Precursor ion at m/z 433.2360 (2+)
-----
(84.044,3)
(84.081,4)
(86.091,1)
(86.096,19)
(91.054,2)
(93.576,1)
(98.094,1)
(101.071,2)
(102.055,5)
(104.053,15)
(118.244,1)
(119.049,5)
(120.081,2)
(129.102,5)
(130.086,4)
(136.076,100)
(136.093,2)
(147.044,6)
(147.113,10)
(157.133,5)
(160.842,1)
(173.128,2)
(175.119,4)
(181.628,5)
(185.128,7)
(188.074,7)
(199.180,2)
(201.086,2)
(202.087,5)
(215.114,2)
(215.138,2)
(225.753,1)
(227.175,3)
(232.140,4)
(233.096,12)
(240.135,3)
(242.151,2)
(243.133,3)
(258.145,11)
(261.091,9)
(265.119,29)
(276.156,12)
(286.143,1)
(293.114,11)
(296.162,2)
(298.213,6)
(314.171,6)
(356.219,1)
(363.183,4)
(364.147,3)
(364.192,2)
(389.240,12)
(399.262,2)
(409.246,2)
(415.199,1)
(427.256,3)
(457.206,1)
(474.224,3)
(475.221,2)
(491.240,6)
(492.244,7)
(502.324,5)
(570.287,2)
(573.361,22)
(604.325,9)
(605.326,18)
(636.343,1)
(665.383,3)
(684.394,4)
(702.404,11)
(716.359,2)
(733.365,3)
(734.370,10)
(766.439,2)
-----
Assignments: 147.113 = y1 +K; 276.156 = y2 +E; 389.240 = y3 +L; 502.324 = y4 +L; 573.361 = y5 +A; 702.404 = y6 +E; 293.114 = b2 +YE; 364.147 = b3 +A; 129.102 = y1-H2O; 130.086 = y1-NH3; 258.145 = y2-H2O; 684.394 = y6-H2O; 265.119 = a2; 157.133 = int AL-CO; 185.128 = int AL; 199.180 = int LL-CO; 201.086 = int EA; 215.138 = int LE-CO; 227.175 = int LL; 243.133 = int LE; 296.162 = int EAL-H2O; 298.213 = int ALL; 314.171 = int EAL; 356.219 = int LLE; 427.256 = int EALL; 84.044 = E-H2O immonium; 84.081 = K-NH3 immonium; 86.096 = L/I immonium; 102.055 = E immonium; 136.076 = Y immonium
Proposed sequence: YEALLEK 99%
Modified residues: none; Formula: C40H64N8O13; Share of listed intensity explained: 64%; Backbone bonds with an ion: 6 of 6; Protein: Uncharacterized protein (AXX17_At1g38480, A0A178WM32); Position in protein: 927-933; Measured neutral mass: 864.457 Da; Residues the ladder does not order: none
Likely also present: MELQMGR, 2+, precursor 432.71. Ions: 175.119 = y1; 232.140 = y2; 261.091 = b2; 363.183 = y3; 491.240 = y4; 604.325 = y5; 733.365 = y6

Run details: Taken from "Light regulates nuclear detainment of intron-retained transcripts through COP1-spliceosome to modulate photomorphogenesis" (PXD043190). The material is from Arabidopsis thaliana. Recorded for this sample: genotype: DCS3 overexpression (HA tag); treatment: immunoprecipitation bait DCS3 (HA tag). The proteins had been digested by trypsin. Data were collected with HCD fragmentation on Orbitrap Fusion.